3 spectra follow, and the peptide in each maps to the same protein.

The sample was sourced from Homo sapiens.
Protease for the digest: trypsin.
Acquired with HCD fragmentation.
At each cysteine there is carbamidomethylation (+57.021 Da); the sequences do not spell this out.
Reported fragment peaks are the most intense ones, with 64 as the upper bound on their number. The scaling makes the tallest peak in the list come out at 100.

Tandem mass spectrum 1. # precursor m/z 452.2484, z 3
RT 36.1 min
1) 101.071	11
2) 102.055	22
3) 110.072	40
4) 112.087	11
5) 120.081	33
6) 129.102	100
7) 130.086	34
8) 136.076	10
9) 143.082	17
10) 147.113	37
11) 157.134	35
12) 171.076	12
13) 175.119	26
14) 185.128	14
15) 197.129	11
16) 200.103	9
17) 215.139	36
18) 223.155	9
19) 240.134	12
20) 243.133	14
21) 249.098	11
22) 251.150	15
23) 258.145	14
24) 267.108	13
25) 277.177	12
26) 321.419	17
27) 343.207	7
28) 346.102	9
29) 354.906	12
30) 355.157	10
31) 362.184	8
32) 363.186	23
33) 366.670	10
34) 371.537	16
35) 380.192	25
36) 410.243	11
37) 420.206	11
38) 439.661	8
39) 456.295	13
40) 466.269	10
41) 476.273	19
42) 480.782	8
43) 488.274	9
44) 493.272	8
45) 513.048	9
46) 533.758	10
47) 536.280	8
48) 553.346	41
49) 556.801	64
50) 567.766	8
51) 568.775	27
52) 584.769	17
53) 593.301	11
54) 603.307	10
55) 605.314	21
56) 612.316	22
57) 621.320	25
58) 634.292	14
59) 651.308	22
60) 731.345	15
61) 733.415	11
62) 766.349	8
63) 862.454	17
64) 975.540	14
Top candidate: LEHLEKELSEK
Estimated probability: 0.99
Runners-up: none in contention
Annotated peaks: 102.055: E immonium, 110.072: H immonium, 129.102: y1-H2O, 130.086: y1-NH3, 147.113: y1, 215.139: a2, 243.133: b2, 258.145: y2-H2O, 362.184: b3-H2O, 363.186: y3, 371.537: y9(3+), 380.192: b3, 476.273: y4, 488.274: y8(2+), 493.272: b4, 556.801: y9(2+), 605.314: y5, 612.316: y10-H2O(2+), 621.320: y10(2+), 733.415: y6, 862.454: y7, 975.540: y8

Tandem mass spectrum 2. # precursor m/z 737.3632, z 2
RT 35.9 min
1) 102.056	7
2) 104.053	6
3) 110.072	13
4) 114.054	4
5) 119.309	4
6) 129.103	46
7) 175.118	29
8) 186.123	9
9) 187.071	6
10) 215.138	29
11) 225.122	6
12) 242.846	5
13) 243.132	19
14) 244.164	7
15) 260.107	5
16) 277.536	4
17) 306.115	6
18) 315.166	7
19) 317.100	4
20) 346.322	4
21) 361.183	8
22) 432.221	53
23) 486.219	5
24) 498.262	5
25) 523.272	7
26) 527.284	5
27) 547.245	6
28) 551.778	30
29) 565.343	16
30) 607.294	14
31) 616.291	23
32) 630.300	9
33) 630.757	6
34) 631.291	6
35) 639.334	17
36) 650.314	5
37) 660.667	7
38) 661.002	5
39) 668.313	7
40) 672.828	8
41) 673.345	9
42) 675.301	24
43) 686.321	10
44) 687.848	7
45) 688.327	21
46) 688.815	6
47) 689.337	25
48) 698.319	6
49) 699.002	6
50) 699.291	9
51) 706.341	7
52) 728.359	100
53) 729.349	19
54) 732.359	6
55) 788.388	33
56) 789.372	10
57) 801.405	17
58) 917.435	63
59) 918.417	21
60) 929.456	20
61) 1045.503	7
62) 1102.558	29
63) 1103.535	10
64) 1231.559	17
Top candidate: ELEGKELQDAGER
Estimated probability: 0.99
Runners-up: none in contention
Annotated peaks: 102.056: a1, 175.118: y1, 186.123: GK internal, 187.071: EG internal, 215.138: a2, 225.122: b2-H2O, 243.132: b2, 315.166: EGK internal, 361.183: y3, 432.221: y4, 486.219: ELQD internal, 523.272: y9(2+), 547.245: y5, 551.778: y10(2+), 607.294: y11-H2O(2+), 616.291: y11(2+), 650.314: b12(2+), 668.313: b6-H2O, 672.828: y12(2+), 675.301: y6, 728.359: parent-H2O(2+), 788.388: y7, 917.435: y8, 1102.558: y10

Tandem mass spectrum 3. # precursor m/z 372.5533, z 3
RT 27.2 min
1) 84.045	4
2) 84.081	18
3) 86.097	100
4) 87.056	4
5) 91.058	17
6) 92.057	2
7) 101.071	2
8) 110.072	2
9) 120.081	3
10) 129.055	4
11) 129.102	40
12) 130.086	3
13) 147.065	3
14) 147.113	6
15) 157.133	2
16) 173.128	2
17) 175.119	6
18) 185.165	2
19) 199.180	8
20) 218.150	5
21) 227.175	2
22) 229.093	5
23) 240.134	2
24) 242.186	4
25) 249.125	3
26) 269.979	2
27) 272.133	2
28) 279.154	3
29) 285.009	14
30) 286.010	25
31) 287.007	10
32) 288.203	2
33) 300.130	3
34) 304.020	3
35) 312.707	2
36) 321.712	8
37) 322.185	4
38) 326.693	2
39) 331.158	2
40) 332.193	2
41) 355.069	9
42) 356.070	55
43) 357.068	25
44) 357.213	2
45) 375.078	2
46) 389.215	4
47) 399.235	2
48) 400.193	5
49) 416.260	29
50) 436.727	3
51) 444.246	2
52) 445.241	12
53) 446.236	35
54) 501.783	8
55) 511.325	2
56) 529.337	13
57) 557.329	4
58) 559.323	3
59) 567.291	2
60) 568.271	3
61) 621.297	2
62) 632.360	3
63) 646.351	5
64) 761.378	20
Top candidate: ILKDSLGGNAK
Estimated probability: 0.99
Runners-up: none in contention
Annotated peaks: 84.081: K-NH3 immonium, 86.097: L/I immonium, 87.056: N immonium, 129.102: y1-H2O, 130.086: y1-NH3, 147.113: y1, 199.180: a2, 218.150: y2, 227.175: b2, 229.093: GGN internal, 300.130: GGNA internal, 331.158: KDS internal, 332.193: y3, 357.213: LKD internal, 389.215: y4, 436.727: y9-NH3(2+), 444.246: LKDS internal, 445.241: y9(2+), 446.236: y5, 501.783: y10(2+), 529.337: a5, 557.329: b5, 559.323: y6, 646.351: y7, 761.378: y8

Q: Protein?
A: Kinesin-like protein KIF7 (KIF7, Q2M1P5).

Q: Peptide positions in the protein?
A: ILKDSLGGNAK (309-319), ELEGKELQDAGER (768-780), LEHLEKELSEK (978-988).

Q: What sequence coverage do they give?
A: Residue count: 35 covered of 1343 total (3%).